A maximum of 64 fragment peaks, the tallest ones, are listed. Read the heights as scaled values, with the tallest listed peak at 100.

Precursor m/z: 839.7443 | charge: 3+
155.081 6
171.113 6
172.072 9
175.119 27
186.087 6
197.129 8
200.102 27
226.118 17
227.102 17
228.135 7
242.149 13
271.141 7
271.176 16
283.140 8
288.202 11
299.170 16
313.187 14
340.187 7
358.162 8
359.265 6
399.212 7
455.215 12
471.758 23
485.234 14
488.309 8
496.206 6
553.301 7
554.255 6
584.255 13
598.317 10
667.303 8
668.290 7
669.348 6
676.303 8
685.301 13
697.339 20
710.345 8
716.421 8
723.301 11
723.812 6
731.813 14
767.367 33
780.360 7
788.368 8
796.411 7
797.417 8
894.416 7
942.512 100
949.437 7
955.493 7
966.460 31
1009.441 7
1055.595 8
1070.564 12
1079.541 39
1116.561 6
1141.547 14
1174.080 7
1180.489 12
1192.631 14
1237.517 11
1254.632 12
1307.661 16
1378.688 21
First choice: GNN[+0.9840]GGQRPPEGDGPQIPEIDELVK
Match probability: 70%
Could also be: GNNGGQ[+0.9840]RPPEGDGPQIPEIDELVK (20%)
Too few site-determining ions to place the modification firmly.
From protein: Protein HflK (SPO1329, Q5LTT3)
Location: 22-45
Precursor neutral mass: 2516.211 Da
Peaks accounted for (first sequence): y3 = 359.27; y4 = 488.31; y6 = 716.42; y8 = 942.51; y8²⁺ = 471.76; y9 = 1055.60; b2 = 172.07; b7 = 685.30; b12 = 1180.49; b13 = 1237.52; b15²⁺ = 731.81; b16²⁺ = 788.37; b15-NH3²⁺ = 723.30; b19-NH3²⁺ = 949.44; internal GPQ = 283.14; internal IPE = 340.19; internal EID = 358.16; internal GGQR = 399.21; internal PEID = 455.22; internal PPEGD = 496.21; internal PEIDE = 584.26; internal PEIDEL = 697.34

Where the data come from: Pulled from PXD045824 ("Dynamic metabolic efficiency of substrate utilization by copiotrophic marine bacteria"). Organisms in this study: Alteromonas macleodii and Ruegeria pomeroyi DSS-3. Conditions of this sample: strain: DSS-3; material: cells; medium: acetate. Proteolysis was carried out with trypsin. Instrument = Orbitrap Fusion.